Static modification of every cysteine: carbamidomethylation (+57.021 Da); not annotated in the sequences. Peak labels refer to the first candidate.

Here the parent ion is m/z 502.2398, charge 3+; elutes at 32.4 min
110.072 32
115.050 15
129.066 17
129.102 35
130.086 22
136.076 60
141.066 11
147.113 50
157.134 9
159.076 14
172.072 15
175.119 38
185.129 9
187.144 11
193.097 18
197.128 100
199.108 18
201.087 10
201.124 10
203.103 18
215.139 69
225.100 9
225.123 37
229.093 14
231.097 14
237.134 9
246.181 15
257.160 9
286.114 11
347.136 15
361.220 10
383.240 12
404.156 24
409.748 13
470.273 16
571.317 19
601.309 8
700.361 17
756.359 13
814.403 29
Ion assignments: 110.072 imm(H); 115.050 internal-GG; 129.102 y1-H2O; 130.086 y1-NH3; 136.076 imm(Y); 147.113 y1; 172.072 internal-GN; 203.103 internal-ET-CO; 215.139 a2; 225.123 b2-H2O; 229.093 internal-GGN; 231.097 internal-ET; 237.134 internal-HV; 246.181 y2; 286.114 internal-GGNG; 383.240 y3; 470.273 y4; 571.317 y5; 700.361 y6; 814.403 y7
Rank 1: ELGGNGYNETSHVK (near certain)
Precursor error: +1.5 ppm
Share of listed intensity explained: 58%
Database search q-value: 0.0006
From protein: Calponin-homology (CH) domain-containing protein (fln-1, U4PBJ9)
Measured neutral mass: 1503.698 Da
Residues whose order the peaks leave open: E1-Y7

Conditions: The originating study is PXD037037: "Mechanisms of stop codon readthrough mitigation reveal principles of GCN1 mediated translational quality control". The study covers Caenorhabditis elegans and Homo sapiens. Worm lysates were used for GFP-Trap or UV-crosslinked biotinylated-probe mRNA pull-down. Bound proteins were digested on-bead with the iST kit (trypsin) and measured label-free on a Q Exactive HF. The proteins had been digested by trypsin. For these measurements the instrument was Q Exactive HF and fragmentation was done by HCD.